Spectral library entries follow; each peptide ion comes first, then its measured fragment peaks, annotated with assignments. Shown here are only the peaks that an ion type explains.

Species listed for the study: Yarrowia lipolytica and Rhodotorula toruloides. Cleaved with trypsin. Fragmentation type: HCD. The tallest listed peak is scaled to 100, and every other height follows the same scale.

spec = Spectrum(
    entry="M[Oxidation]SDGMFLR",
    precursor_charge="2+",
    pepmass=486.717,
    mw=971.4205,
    mz=[120.080, 158.092, 171.075, 175.118, 189.069, 207.079, 235.074, 271.177, 286.103, 288.203, 332.090, 350.101, 404.194, 418.246, 435.271, 454.718, 477.714, 478.203, 566.311, 623.332, 738.358, 807.379, 825.390],
    I=[13, 5, 11, 38, 5, 28, 25, 6, 5, 24, 4, 11, 56, 6, 92, 41, 18, 24, 34, 100, 93, 15, 68],
    label=["F immonium", "y1-NH3", "b2-CH4SO", "y1", "GM internal", "a2", "b2", "y2-NH3", "b3-CH4SO", "y2", "b3-H2O", "b3", "y7-H2O^2", "y3-NH3", "y3", "precursor-CH4SO^2", "precursor-H2O^2", "precursor-NH3^2", "y4", "y5", "y6", "y7-H2O", "y7"]
)
Confidence: 0.99

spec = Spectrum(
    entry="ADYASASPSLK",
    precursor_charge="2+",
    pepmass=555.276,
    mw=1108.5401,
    mz=[129.102, 136.075, 147.113, 159.076, 187.071, 207.113, 235.108, 251.103, 260.197, 279.098, 322.140, 332.124, 336.190, 347.229, 350.135, 371.709, 393.177, 403.161, 421.173, 426.271, 444.282, 453.240, 453.736, 462.246, 480.209, 490.195, 508.204, 510.755, 513.305, 531.314, 546.272, 561.230, 584.341, 602.351, 671.373, 689.383, 742.409, 760.420, 905.471, 923.482, 1038.508],
    I=[1, 71, 3, 7, 9, 12, 11, 6, 2, 4, 4, 2, 3, 2, 30, 1, 4, 2, 6, 2, 19, 11, 1, 3, 1, 3, 2, 2, 2, 18, 2, 1, 1, 23, 5, 100, 7, 61, 3, 19, 3],
    label=["y1-H2O", "Y immonium", "y1", "a2", "b2", "YA-CO internal", "YA internal", "DY-CO internal", "y2", "DY internal", "a3", "b3-H2O", "y7-H2O^2", "y3", "b3", "y8-H2O^2", "a4", "b4-H2O", "b4", "y4-H2O", "y4", "y9-H2O^2", "y9-NH3^2", "y9^2", "a5", "b5-H2O", "b5", "y10-H2O^2", "y5-H2O", "y5", "precursor-H2O^2", "b6-H2O", "y6-H2O", "y6", "y7-H2O", "y7", "y8-H2O", "y8", "y9-H2O", "y9", "y10"]
)
Confidence: 0.99

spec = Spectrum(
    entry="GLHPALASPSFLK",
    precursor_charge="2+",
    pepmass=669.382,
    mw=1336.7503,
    mz=[110.071, 120.080, 147.112, 260.195, 290.161, 308.171, 515.801, 575.324, 584.330, 591.352, 678.381, 747.416, 749.419, 862.500, 913.480, 933.542, 1030.593, 1078.557, 1191.659],
    I=[19, 8, 7, 5, 21, 50, 6, 11, 18, 9, 6, 3, 4, 7, 3, 8, 100, 4, 4],
    label=["H immonium", "F immonium", "y1", "y2", "b3-H2O", "b3", "y10^2", "y11-H2O^2", "y11^2", "y5", "y6", "b8", "y7", "y8", "b10-H2O", "y9", "y10", "b11", "b12"]
)
Confidence: 0.99

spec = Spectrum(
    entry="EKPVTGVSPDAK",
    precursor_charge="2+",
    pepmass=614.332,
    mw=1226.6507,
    mz=[129.101, 147.112, 169.132, 197.127, 218.149, 240.133, 298.176, 426.271, 430.227, 454.265, 476.755, 477.245, 485.764, 517.262, 541.293, 549.811, 605.326, 616.332, 673.352, 774.400, 873.471, 970.521, 1010.515],
    I=[40, 5, 16, 10, 13, 48, 6, 3, 9, 5, 3, 8, 39, 12, 3, 6, 12, 3, 14, 40, 11, 100, 5],
    label=["y1-H2O", "y1", "PV-CO internal", "PV internal", "y2", "b2-H2O", "PVT internal", "a4", "y4", "b4", "y10-H2O^2", "y10-NH3^2", "y10^2", "y5", "y11-NH3^2", "y11^2", "precursor-H2O^2", "y6", "y7", "y8", "y9", "y10", "b10"]
)
Confidence: 0.99

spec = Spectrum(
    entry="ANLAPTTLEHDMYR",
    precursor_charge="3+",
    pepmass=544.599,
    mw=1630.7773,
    mz=[136.075, 158.091, 169.060, 171.111, 175.119, 181.096, 185.129, 186.086, 199.107, 200.138, 228.134, 271.175, 282.144, 299.170, 353.181, 361.157, 370.208, 413.240, 469.223, 482.221, 523.740, 532.744, 542.285, 574.262, 583.269, 584.252, 622.789, 631.795, 658.304, 667.313, 721.309, 723.856, 850.350, 963.434, 1064.482, 1165.528, 1262.584],
    I=[9, 3, 8, 3, 2, 2, 2, 34, 3, 4, 2, 2, 6, 19, 4, 2, 4, 2, 4, 2, 5, 9, 2, 4, 9, 5, 6, 100, 3, 37, 14, 8, 15, 8, 12, 9, 4],
    label=["Y immonium", "a2", "b2-NH3", "PT-CO internal", "y1", "PT-H2O internal", "LA internal", "b2", "PT internal", "NL-CO internal", "NL internal", "a3", "b3-NH3", "b3", "b4-NH3", "y5^2", "b4", "PTTL internal", "y3", "y7^2", "y8-H2O^2", "y8^2", "PTTLE internal", "y9-H2O^2", "y9^2", "y4", "y10-H2O^2", "y10^2", "y11-H2O^2", "y11^2", "y5", "y12^2", "y6", "y7", "y8", "y9", "y10"]
)
Confidence: 0.99

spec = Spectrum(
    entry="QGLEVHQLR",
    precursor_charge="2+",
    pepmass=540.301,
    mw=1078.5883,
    mz=[110.071, 175.118, 186.086, 215.138, 243.132, 282.144, 288.202, 299.171, 326.699, 382.207, 411.189, 416.262, 476.272, 531.296, 531.789, 553.320, 647.312, 652.391, 781.435, 894.510, 951.537],
    I=[6, 10, 4, 5, 3, 4, 4, 6, 4, 3, 7, 15, 5, 84, 100, 29, 4, 17, 14, 6, 6],
    label=["H immonium", "y1", "b2", "LE-CO internal", "LE internal", "b3-NH3", "y2", "b3", "y5^2", "y6-H2O^2", "b4-NH3", "y3", "y8^2", "precursor-H2O^2", "precursor-NH3^2", "y4", "b6-NH3", "y5", "y6", "y7", "y8"]
)
Confidence: 0.99